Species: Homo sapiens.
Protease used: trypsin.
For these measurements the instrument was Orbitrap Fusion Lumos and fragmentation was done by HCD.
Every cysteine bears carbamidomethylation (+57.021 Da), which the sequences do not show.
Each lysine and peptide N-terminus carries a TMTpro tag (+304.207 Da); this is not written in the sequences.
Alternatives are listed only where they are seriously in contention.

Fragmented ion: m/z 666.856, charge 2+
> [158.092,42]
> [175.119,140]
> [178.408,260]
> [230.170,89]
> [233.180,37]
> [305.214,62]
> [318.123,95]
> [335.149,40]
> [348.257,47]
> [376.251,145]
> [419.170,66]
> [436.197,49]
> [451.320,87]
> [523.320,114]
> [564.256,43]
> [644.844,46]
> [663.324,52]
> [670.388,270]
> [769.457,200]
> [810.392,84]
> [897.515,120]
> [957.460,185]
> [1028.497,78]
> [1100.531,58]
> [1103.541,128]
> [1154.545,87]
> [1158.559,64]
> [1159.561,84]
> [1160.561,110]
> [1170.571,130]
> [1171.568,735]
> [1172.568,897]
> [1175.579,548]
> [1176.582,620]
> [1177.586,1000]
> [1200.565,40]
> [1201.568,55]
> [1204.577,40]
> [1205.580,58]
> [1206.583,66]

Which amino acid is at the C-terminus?
Arginine [R].

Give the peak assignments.
y1+ 175.119, y2+ 335.149, y3+ 436.197, y4+ 564.256, y5+ 663.324, y6+ 810.392, y7+ 957.460, b1+ 376.251, b2+ 523.320, b3+ 670.388, b4+ 769.457, b5+ 897.515, y1-NH3+ 158.092, y2-NH3+ 318.123, y3-NH3+ 419.170, a1+ 348.257, tag ion 305.214

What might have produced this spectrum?
AFFVQTCR
Estimated confidence: confident

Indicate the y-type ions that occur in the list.
y1, y2, y3, y4, y5, y6 and y7.

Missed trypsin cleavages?
No missed cleavages.

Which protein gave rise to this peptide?
High mobility group protein B1 (HMGB1, P09429), residues 17 to 24; the same sequence is also encoded elsewhere (other genes: 3).

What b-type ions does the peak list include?
b1, b2, b3, b4 and b5.